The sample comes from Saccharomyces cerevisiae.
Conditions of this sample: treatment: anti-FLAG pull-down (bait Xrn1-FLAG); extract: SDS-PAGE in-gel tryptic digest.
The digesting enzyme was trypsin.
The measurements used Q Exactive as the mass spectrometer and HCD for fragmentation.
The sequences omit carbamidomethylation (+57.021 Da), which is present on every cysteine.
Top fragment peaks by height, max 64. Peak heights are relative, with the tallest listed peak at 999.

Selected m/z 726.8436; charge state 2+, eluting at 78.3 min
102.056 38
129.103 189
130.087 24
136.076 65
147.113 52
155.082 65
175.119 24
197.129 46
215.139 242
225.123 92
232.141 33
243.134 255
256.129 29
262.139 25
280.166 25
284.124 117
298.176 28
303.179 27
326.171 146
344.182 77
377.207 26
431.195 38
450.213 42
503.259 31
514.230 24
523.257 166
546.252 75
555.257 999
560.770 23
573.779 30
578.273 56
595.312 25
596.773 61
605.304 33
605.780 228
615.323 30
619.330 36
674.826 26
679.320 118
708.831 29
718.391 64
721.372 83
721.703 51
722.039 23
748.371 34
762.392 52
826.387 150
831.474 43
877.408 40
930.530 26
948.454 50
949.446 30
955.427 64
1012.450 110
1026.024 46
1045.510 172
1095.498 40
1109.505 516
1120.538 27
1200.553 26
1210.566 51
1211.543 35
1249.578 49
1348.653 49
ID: ELTPGEFTQM(ox)AGR
Chance of being right: 0.99
Monoisotopic mass: 1451.6715 Da
Mass error: +0.8 ppm
Share of listed intensity explained: 74%
Bond coverage: 11 of 12
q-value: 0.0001
Protein match: Antiviral helicase SKI2 (SKI2, P35207)
Residues: 751-763
Taxon: Saccharomyces cerevisiae
Measured neutral mass: 1451.673 Da
Fragment ions: {"a1+": 102.06, "int(PG)": 155.08, "y1+": 175.12, "a2+": 215.14, "b2-H2O+": 225.12, "y2+": 232.14, "b2+": 243.13, "int(TPG)": 256.13, "int(PGE)": 284.12, "y3+": 303.18, "b3-H2O+": 326.17, "b3+": 344.18, "int(PGEF)": 431.20, "y4+": 450.21, "y10-CH4SO++": 523.26, "y10-H2O++": 546.25, "y10++": 555.26, "y11-CH4SO++": 573.78, "y5+": 578.27, "y11-H2O++": 596.77, "y11++": 605.78, "y6-CH4SO+": 615.32, "y6+": 679.32, "y7-CH4SO+": 762.39, "y7+": 826.39, "y9-CH4SO+": 948.45, "y8+": 955.43, "y9+": 1012.45, "y10-CH4SO+": 1045.51, "y10+": 1109.51}
Likely co-fragmented peptide: KYQNAIIVEDKEELETEK (3+, m/z 727.04): y1+ 147.11, y3+ 377.21, b5+ 605.30, y5+ 619.33, b6+ 718.39, y6+ 748.37, b7+ 831.47, y9+ 1120.54, y10+ 1249.58, y11+ 1348.65